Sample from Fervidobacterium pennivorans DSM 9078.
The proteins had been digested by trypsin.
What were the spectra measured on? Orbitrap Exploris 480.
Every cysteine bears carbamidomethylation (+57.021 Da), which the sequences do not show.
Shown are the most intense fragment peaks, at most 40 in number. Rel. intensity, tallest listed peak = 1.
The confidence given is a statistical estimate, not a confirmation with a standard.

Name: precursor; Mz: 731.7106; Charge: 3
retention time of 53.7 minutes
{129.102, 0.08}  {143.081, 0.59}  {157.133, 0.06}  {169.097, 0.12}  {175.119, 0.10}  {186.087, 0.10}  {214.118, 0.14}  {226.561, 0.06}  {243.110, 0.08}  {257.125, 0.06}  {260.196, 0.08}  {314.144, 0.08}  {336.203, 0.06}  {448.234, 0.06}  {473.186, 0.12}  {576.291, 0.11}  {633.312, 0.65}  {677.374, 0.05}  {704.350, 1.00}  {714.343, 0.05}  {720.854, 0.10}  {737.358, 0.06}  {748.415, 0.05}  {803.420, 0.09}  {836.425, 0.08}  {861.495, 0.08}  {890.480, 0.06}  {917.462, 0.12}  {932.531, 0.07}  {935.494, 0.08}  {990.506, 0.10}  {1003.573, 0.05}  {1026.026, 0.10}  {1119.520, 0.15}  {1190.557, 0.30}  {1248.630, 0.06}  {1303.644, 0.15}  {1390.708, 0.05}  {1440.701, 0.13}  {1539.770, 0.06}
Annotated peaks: y(1) 175.119 | y(4) 448.234 | y(6) 576.291 | y(7) 633.312 | y(8) 704.350 | y(9) 803.420 | y(10) 917.462 | y(12) 1119.520 | y(13) 1190.557 | y(14) 1303.644 | y(15) 1440.701 | y(15)^2 720.854 | y(16) 1539.770 | y(21)^2 990.506 | y(22)^2 1026.026 | b(2) 143.081 | b(3) 214.118 | b(10) 890.480 | b(11) 1003.573 | b(15) 1390.708 | internal-GQ 186.087 | internal-GGQ 243.110 | internal-AAGG 257.125 | internal-AGGQ 314.144 | internal-VVH 336.203
Putative peptide: AAAGGQVVVHIASDNVAGGAMAAR (0.99)
Elemental formula: C91H153N31O30S
Error: -0.9 ppm
Share of listed intensity explained: 81%
Measured neutral mass: 2192.110 Da
Residues the ladder does not order: G4-V8, S13-D14, G19-A20, M21-A23